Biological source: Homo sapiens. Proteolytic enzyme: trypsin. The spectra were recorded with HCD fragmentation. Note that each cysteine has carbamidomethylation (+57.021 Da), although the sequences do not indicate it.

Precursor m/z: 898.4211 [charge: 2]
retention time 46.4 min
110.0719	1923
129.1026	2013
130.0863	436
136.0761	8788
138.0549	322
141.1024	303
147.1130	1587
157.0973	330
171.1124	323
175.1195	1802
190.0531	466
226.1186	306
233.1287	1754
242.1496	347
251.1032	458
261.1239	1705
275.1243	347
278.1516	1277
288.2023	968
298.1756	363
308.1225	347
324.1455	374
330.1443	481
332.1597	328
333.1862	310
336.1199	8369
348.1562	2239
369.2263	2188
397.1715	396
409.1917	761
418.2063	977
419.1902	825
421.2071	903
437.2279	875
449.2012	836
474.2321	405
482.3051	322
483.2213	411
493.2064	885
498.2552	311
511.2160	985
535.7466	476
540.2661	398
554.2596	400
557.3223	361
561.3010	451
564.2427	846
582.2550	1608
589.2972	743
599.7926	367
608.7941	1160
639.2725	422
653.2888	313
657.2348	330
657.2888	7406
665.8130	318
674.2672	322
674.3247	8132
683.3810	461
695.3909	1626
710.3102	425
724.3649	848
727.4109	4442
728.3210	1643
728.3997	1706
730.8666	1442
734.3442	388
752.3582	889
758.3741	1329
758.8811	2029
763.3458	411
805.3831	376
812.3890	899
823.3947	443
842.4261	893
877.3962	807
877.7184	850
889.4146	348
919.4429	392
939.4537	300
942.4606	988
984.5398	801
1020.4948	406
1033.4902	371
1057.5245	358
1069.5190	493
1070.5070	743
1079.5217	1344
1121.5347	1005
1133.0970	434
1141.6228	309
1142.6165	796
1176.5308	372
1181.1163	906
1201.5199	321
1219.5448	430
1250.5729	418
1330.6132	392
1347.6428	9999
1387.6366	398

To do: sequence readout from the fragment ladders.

A neutral mass of 1794.828 Da follows from the precursor at m/z 898.4211 with charge 2+.

y series | from C-terminus | start H2O + H+ (19.018):
y1 147.1130: +128.0952 = K
y2 278.1516: +131.0386 = M
y3 409.1917: +131.0401 = M
y? 763.3458: +354.1541 = a gap, not read here
y? 919.4429: +156.0971 = R
y? 1020.4948: +101.0519 = T
y? 1121.5347: +101.0399 = T
y? 1250.5729: +129.0382 = E
y? 1347.6428: +97.0699 = P
Intact peptide (MH+) less the final y ion: 448.19 = a gap, not read here

Reading the b ions from the N-terminus, with a proton (1.007) as the start:
b? 336.1199: +335.1126 = a gap, not read here
b? 449.2012: +113.0813 = L/I
b? 877.3962: +428.1950 = a gap, not read here
b? 1033.4902: +156.0940 = R
b? 1387.6366: +354.1464 = a gap, not read here
End of the b ladder to MH+ - H2O: 390.19 = a gap, not read here

What the steps support is <335.1126>LPETTR<354.1464>MMK; they leave the rest open. L = Leu or Ile.

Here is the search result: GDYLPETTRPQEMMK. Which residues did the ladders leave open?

Gap 335.1126 -> GDY (335.112)
Gap 354.1464 -> PQE (354.154)
The whole peptide comes to 1794.828 Da, against 1794.828 measured.

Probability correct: 99%
Peak labels: 147.1130 y1, 278.1516 y2, 409.1917 y3, 763.3458 y6, 919.4429 y7, 1020.4948 y8, 1121.5347 y9, 1250.5729 y10, 1347.6428 y11, 674.3247 y11^2, 730.8666 y12^2, 812.3890 y13^2, 336.1199 b3, 449.2012 b4, 877.3962 b8, 1033.4902 b9, 1387.6366 b12, 129.1026 y1-18, 130.0863 y1-17, 261.1239 y2-17, 1330.6132 y11-17, 665.8130 y11-17^2, 657.2888 b6-18, 308.1225 a3, 421.2071 a4, 889.4146 parent-18^2, 226.1186 internal PQ, 136.0761 imm(Y)